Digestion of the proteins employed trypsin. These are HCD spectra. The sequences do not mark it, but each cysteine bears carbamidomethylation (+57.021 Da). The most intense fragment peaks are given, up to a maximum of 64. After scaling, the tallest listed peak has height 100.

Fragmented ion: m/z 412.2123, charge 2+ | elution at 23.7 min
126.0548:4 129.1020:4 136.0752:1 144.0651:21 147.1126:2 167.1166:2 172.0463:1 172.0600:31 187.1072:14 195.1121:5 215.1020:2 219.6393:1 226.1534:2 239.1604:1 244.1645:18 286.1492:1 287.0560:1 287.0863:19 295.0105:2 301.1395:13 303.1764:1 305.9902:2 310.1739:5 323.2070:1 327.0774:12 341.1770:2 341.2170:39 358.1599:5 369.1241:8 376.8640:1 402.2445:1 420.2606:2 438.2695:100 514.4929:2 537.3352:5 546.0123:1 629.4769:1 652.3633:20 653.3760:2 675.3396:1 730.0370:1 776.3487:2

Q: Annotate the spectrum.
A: 147.1126 = y1+, 244.1645 = y2+, 341.2170 = y3+, 438.2695 = y4+, 219.6393 = y4++, 537.3352 = y5+, 652.3633 = y6+, 172.0600 = b1+, 287.0863 = b2+, 129.1020 = y1-H2O+, 226.1534 = y2-H2O+, 323.2070 = y3-H2O+, 420.2606 = y4-H2O+, 144.0651 = a1+, 358.1599 = a3+, 167.1166 = int(PP-CO), 187.1072 = int(DV-CO), 195.1121 = int(PP), 215.1020 = int(DV)

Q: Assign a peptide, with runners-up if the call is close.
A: (+42.01)-EDVPPPK
Reliability: 99%
Other contenders: nothing close